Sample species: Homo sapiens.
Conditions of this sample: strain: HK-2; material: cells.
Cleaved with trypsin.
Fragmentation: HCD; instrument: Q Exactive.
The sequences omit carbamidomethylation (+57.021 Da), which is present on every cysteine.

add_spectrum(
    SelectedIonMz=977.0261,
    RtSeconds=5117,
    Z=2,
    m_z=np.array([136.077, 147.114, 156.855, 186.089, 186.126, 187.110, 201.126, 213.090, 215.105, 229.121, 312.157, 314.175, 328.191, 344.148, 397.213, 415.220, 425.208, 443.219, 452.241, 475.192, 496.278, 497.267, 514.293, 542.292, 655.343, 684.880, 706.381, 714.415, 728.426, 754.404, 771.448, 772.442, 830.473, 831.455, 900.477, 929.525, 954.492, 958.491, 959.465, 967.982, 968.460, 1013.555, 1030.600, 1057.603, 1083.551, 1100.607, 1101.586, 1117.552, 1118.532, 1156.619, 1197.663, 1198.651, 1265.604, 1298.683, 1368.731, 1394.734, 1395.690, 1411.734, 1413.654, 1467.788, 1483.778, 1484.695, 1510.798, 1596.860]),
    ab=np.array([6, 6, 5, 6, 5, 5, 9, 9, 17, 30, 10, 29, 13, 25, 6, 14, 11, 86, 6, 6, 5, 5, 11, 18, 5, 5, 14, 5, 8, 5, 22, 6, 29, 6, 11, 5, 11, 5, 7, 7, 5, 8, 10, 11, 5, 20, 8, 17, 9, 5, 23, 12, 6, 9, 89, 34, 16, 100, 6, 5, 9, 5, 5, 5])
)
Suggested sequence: VDVEVPDVSLEGPEGK[Carbamyl]LK [0.85]
PTMs: carbamylation on K16; Theoretical neutral mass: 1952.0102 Da; Precursor error: +14.0 ppm; Explained intensity: 58%; Neutral mass: 1952.038 Da
Fragment matches:
147.114	y1
187.110	a2
201.126	int(SL)
213.090	int(PD)
215.105	b2
229.121	int(VE)
312.157	int(VPD)
314.175	b3
328.191	int(VEV)
344.148	int(DVE)
397.213	int(LEGP)
415.220	a4
425.208	b4-H2O
443.219	b4
514.293	a5
542.292	b5
706.381	y13²⁺
714.415	y6
754.404	y7-NH3
771.448	y7
900.477	y8
1013.555	y9
1083.551	y10-NH3
1100.607	y10
1394.734	y13-NH3
1411.734	y13
1510.798	y14